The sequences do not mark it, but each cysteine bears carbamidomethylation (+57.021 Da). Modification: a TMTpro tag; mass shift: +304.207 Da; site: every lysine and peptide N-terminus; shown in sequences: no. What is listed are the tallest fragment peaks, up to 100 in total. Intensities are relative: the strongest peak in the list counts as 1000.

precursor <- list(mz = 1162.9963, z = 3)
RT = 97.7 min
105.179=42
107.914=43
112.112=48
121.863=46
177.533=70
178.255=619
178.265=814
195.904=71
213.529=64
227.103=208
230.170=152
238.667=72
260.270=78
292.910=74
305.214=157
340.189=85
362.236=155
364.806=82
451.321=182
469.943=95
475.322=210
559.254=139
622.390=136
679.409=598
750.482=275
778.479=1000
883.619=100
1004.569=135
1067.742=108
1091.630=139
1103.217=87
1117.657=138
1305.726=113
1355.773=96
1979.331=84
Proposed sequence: GLFGVPELSTPEGFQVAQEEALKK, probability 90%
Molecular formula: C141[13C]21H259N31[15N]6O46; Theoretical neutral mass: 3485.9592 Da; Error: +2.3 ppm; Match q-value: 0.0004; From protein: Mitochondrial intermediate peptidase (Mipep, A6H611); Position in protein: 62-85; Taxon: Mus musculus; Residues the ladder does not order: P6-E7, S9-T10, P11-E20, A21-L22
Peak assignments: {"b5": 778.48, "b4": 679.41, "a5": 750.48, "b2": 475.32, "int PE": 227.10, "y1": 451.32, "tag ion": 305.21, "b1": 362.24, "y14++": 1091.63, "int PEGFQ": 559.25, "b8": 1117.66, "b3": 622.39, "b7": 1004.57, "b10": 1305.73, "y4": 1067.74, "y2": 883.62, "int PEL": 340.19}

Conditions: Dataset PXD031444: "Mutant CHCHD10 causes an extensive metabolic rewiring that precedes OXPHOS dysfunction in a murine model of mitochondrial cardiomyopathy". The sample under study is from Mus musculus. The peptides come from proteins digested with trypsin. Acquisition: HCD on Orbitrap Fusion Lumos.